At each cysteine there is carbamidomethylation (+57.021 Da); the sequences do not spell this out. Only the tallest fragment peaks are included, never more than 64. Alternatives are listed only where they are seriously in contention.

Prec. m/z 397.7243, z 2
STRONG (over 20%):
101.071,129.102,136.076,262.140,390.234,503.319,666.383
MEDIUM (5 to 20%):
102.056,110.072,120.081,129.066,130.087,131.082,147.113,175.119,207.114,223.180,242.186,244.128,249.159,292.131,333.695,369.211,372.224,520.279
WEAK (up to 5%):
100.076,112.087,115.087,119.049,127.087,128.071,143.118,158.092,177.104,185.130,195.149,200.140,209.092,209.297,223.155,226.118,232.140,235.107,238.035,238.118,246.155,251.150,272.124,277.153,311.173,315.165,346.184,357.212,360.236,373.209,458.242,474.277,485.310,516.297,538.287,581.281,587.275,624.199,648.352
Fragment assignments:
  147.113 y1+ +K
  262.140 y2+ +D
  390.234 y3+ +K
  503.319 y4+ +L
  666.383 y5+ +Y
  333.695 y5++
  369.211 y6++ +A
  129.066 b2+ +GA
  292.131 b3+ +Y
  129.102 y1-H2O+
  130.087 y1-NH3+
  244.128 y2-H2O+
  372.224 y3-H2O+
  373.209 y3-NH3+
  485.310 y4-H2O+
  101.071 a2+
  207.114 internal-AY-CO
  235.107 internal-AY
  242.186 internal-LK
  249.159 internal-YL-CO
  277.153 internal-YL
  357.212 internal-LKD
  520.279 internal-YLKD
  136.076 Imm-Y
Potential peptides:
1. GAYLKDK - very high, 99%
Elemental formula: C36H59N9O11
Calculated mass: 793.4334 Da
Matched intensity: 78%
Bond coverage: 6 of 6
From protein: FAST kinase domain-containing protein 4 (TBRG4, Q969Z0)
Order not shown by the fragments: none

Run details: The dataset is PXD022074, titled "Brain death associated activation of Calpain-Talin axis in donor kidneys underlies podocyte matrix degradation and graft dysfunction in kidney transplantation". In terms of species, the sample is from Homo sapiens. The sample: run type: fraction series; material: kidney cortex biopsy, pooled; fraction: gel slice 12. Digestion: trypsin. Mass spectrometer: Q Exactive HF.